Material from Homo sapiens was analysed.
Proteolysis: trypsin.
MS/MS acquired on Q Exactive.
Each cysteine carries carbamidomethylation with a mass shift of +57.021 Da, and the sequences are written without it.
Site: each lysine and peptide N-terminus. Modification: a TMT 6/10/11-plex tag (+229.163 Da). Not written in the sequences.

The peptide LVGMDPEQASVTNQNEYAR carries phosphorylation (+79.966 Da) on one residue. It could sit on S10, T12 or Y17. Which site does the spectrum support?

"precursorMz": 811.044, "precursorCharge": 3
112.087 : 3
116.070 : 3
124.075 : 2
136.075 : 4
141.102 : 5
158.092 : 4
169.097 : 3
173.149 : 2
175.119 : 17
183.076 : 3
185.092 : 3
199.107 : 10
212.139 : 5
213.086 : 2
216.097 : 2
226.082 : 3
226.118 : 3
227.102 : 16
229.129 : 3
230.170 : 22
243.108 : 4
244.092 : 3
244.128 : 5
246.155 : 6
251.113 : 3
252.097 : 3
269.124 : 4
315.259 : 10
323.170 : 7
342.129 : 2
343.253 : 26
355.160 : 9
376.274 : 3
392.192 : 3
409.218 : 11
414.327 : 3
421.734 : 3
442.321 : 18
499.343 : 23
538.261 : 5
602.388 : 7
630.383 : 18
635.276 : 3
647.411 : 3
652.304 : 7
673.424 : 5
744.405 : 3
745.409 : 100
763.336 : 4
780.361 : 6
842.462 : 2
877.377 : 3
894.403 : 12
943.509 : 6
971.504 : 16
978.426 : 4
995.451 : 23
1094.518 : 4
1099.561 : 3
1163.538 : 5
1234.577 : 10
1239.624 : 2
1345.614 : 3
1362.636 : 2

y8 at 995.451 and y9 at 1094.518 will fit S10 but will not fit T12. The site that agrees with y3 at 409.218, y7 at 894.403 and y8 at 995.451 is S10 and not Y17. It is on S10, making the peptide LVGMDPEQAS[Phospho]VTNQNEYAR.

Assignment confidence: near certain
Fragment annotation:
175.119,y1
246.155,y2
409.218,y3
538.261,y4
652.304,y5
780.361,y6
894.403,y7
995.451,y8
1094.518,y9
343.253,b1
442.321,b2
499.343,b3
630.383,b4
745.409,b5
842.462,b6
971.504,b7
1099.561,b8
158.092,y1-NH3
229.129,y2-NH3
392.192,y3-NH3
635.276,y5-NH3
763.336,y6-NH3
877.377,y7-NH3
978.426,y8-NH3
1163.538,y10-H3PO4
1234.577,y11-H3PO4
1362.636,y12-H3PO4
1239.624,b10-H3PO4
315.259,a1
414.327,a2
602.388,a4
943.509,a7
185.092,DP-CO internal
199.107,PE-CO internal
213.086,DP internal
216.097,TN internal
226.082,NE-H2O internal
227.102,PE internal
243.108,NQ internal
244.092,NE internal
342.129,DPE internal
355.160,PEQ internal
112.087,imm R-NH3
136.075,imm Y
230.170,cleaved tag